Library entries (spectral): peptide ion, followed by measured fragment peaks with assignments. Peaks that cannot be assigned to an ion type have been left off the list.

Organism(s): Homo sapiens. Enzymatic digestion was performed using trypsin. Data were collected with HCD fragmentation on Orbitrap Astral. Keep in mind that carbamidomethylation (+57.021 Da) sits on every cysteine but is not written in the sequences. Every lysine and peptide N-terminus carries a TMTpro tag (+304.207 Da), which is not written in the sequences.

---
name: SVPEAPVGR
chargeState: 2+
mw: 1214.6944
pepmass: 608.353
mass: [112.086, 175.122, 298.138, 364.256, 392.246, 411.236, 428.258, 491.312, 499.297, 708.364, 717.402, 788.446, 824.463]
RelativeIntensity: [53, 35, 44, 24, 81, 55, 68, 100, 82, 35, 39, 58, 38]
ann: ["R-NH3 immonium", "y(1)+", "int(PEA)", "a(1)+", "b(1)+", "y(4)-NH3+", "y(4)+", "b(2)+", "y(5)+", "y(7)-NH3+", "b(4)+", "b(5)+", "y(8)+"]
Est. probability: 0.98